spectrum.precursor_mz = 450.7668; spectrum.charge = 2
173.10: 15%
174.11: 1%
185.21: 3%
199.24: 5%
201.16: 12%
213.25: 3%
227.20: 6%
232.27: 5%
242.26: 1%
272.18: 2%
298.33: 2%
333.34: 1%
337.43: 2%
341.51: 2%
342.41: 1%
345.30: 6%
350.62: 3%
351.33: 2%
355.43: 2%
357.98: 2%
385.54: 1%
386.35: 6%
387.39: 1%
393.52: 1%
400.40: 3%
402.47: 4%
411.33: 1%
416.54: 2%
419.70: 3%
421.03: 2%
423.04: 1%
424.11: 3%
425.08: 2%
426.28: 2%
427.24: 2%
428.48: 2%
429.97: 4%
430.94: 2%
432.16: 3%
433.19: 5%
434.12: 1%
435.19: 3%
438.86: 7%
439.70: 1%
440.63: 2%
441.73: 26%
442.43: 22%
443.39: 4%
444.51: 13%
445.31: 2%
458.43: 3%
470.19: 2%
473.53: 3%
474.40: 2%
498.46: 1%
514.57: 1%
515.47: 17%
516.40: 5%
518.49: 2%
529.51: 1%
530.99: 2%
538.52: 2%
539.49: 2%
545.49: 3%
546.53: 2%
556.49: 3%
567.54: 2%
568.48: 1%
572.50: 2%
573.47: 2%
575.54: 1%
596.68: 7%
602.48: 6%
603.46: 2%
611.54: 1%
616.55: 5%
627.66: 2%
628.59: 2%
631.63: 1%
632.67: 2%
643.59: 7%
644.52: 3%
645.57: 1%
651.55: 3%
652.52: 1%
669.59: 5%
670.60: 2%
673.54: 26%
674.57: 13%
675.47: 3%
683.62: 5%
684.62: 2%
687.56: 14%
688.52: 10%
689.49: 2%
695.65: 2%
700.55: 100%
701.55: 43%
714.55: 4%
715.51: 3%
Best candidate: TVGQGLIGR [secure, 99%]
Mods: none
Precursor error: +0.2 ppm
Share of listed intensity explained: 48%
Cleavages seen: 6 of 8
Explained peaks:
  173.10 a2
  201.16 b2
  232.27 y2
  345.30 y3
  386.35 b4
  387.39 b4+i
  441.73 prec-H2O^2
  443.39 b5
  458.43 y4
  515.47 y5
  516.40 y5+i
  556.49 b6
  643.59 y6
  644.52 y6+i
  651.55 b7-H2O
  669.59 b7
  670.60 b7+i
  700.55 y7
  701.55 y7+i

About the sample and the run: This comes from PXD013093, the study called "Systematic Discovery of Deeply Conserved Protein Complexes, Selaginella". Sample source (organism): Selaginella moellendorffii. Native extract in Tris/NaCl/NP40 buffer; SEC or triple-column ion exchange (PolyWax, PolyWax, PolyCAT) HPLC fractionation; SP3 or ultrafiltration buffer exchange, reduction/alkylation, trypsin digest, C18 desalting; 75 min data-dependent LC-MS/MS on Orbitrap Fusion/Lumos. Sample details: run type: fraction series; material: green tissue; extract: native protein extract, size exclusion chromatography; fraction: SEC fraction 23. Protease: trypsin. The peptides were measured on Orbitrap Fusion Lumos. Fragment m/z values are accurate only to about 0.5.